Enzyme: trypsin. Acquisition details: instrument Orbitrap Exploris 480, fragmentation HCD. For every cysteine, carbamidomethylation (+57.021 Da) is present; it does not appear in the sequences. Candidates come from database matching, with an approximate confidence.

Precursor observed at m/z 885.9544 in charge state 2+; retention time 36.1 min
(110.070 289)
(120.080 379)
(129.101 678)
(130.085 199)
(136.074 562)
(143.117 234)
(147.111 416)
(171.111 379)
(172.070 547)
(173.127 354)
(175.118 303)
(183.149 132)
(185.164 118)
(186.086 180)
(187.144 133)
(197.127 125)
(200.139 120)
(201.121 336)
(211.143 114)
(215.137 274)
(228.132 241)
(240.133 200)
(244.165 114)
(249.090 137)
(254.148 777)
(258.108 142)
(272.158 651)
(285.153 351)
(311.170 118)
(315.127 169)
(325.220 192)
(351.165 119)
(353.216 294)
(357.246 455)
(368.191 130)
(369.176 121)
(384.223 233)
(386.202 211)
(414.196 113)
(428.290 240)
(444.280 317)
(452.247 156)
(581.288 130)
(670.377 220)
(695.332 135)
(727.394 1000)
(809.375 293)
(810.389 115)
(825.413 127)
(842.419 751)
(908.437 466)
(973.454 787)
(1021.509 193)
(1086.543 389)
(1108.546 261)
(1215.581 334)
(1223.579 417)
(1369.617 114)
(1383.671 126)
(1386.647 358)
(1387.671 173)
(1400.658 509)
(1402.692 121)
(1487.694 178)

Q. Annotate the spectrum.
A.
147.111,y1
357.246,y3
444.280,y4
670.377,y6
727.394,y7
842.419,y8
973.454,y9
1086.543,y10
1215.581,y11
1400.658,y13
171.111,b2
272.158,b3
129.101,y1-H2O
130.085,y1-NH3
254.148,b3-H2O
353.216,b4-H2O
143.117,a2
244.165,a3
173.127,internal TV-CO
183.149,internal PI-CO
186.086,internal GQ
187.144,internal LT-CO
197.127,internal LT-H2O
201.121,internal TV
211.143,internal PI
215.137,internal LT
258.108,internal QE
285.153,internal VGQ
315.127,internal GQE
386.202,internal TVGQ
414.196,internal VGQE

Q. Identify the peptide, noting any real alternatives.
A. GLTVGQEIMN[+0.9840]GPESPIK [very strong, 99%]

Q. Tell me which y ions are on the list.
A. y1, y3, y4, y6, y7, y8, y9, y10, y11 and y13.

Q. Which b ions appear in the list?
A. b2 and b3.

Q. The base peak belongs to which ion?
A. At m/z 727.394 the ion is y7, which denotes the last 7 residues (GPESPIK), charge 1+.